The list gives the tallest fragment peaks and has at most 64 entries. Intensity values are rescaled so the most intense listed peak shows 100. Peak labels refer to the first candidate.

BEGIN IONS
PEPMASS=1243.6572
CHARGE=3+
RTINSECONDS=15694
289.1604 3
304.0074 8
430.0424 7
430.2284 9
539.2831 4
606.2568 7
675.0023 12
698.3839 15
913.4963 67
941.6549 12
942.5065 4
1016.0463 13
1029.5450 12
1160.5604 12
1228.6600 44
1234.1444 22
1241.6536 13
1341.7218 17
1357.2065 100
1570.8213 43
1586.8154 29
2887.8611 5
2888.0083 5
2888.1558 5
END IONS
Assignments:
m/z 430.2284: y4
m/z 698.3839: b6
m/z 913.4963: y9
m/z 942.5065: b8
m/z 1228.6600: y12
m/z 1341.7218: y13
m/z 1570.8213: b14
m/z 1586.8154: y16
What it could be:
  LREEGIPFISVLTDPVYGGVSASLAMLGDVIVGEPK, 30%
  LREEGLPFISVLTDPVYGGVSASLAMLGDVIVGEPK, 30%
  something else, 40%
Leucine and isoleucine cannot be told apart here.

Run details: Species of origin: Pseudomonas putida KT2440. Conditions of this sample: strain: PaW85 (KT2440 isogenic); material: whole cells; genotype: wild type; medium: M9 glucose + casamino acids; time: mid-log phase. Enzyme used for proteolysis: trypsin. The mass spectrometer was LTQ Orbitrap XL.